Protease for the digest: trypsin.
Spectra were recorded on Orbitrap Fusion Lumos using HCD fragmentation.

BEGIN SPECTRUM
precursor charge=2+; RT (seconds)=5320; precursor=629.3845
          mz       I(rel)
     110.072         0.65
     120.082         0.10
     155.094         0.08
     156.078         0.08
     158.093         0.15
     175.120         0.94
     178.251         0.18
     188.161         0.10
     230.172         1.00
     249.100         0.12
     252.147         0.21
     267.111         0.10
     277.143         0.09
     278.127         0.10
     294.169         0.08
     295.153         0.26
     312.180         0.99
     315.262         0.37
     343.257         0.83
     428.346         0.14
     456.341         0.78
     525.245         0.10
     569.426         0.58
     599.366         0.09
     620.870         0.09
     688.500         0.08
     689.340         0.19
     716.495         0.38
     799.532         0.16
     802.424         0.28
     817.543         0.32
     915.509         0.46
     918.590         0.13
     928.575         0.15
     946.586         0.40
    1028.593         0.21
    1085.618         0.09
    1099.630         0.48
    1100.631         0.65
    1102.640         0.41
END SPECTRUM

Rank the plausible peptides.
[TMT6plex]-LIIFTEHR
P(correct): 99%

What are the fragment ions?
110.072 (Imm-H); 120.082 (Imm-F); 158.093 (y1-NH3+); 175.120 (y1+); 230.172 (intact tag); 249.100 (int. EH-H2O); 267.111 (int. EH); 294.169 (y2-H2O+); 295.153 (y2-NH3+); 312.180 (y2+); 315.262 (a1+); 343.257 (b1+); 428.346 (a2+); 456.341 (b2+); 525.245 (y4-NH3+); 569.426 (b3+); 620.870 (precursor-NH3++); 688.500 (a4+); 689.340 (y5+); 716.495 (b4+); 799.532 (b5-H2O+); 802.424 (y6+); 817.543 (b5+); 915.509 (y7+); 918.590 (a6+); 928.575 (b6-H2O+); 946.586 (b6+)

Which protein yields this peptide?
Helicase domain protein (Dhaf_0637, B8FV56), residues 501 to 508.

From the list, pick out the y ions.
y1, y2, y5, y6 and y7.

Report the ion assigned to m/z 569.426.
At m/z 569.426: b3+, corresponding to the first 3 residues (LII), charge 1+.

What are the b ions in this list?
b1, b2, b3, b4, b5 and b6.